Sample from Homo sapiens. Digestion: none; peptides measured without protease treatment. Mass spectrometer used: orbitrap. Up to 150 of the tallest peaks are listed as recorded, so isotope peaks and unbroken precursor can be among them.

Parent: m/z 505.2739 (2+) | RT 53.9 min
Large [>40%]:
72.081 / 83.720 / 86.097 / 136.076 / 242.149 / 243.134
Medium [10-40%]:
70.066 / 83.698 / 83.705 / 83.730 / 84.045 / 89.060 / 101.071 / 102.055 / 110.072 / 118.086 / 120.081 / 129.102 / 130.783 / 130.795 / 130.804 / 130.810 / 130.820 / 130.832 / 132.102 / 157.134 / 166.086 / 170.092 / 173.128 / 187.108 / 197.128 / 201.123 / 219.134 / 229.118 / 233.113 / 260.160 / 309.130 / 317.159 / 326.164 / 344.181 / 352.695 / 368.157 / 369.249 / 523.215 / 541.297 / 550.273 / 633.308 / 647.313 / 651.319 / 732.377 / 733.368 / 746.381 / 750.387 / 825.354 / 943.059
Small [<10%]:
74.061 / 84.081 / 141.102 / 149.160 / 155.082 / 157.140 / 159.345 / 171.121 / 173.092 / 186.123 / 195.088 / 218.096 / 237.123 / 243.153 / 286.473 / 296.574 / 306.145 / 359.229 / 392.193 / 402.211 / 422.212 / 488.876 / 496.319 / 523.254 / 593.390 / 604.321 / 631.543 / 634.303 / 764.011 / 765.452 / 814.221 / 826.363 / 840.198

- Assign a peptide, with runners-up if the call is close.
  GHNLQTVQL
Certainty: near certain
Runners-up: none

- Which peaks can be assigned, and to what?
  {"72.081": "imm V", "74.061": "imm T", "84.045": "imm Q-NH3", "86.097": "imm L/I", "101.071": "imm Q", "110.072": "imm H", "132.102": "y1", "195.088": "b2", "242.149": "y2-H2O", "243.134": "y2-NH3", "243.153": "y2-H2O isotope", "260.160": "y2", "309.130": "b3", "317.159": "b6-H2O^2+", "326.164": "b6^2+", "359.229": "y3", "422.212": "b4", "550.273": "b5", "633.308": "b6-H2O", "651.319": "b6", "732.377": "b7-H2O", "733.368": "b7-NH3", "750.387": "b7"}

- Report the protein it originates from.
  Spectrin beta chain, non-erythrocytic 1 (SPTBN1, Q01082), residues 1514 to 1522.

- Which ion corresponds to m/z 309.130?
  m/z 309.130 is assigned as b3, that is, the first 3 residues (GHN), charge 1+.

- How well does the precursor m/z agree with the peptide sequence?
  Calculated m/z 505.2749 implies an error of -2.0 ppm.

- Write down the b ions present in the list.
  b2, b3, b4, b5, b6 and b7.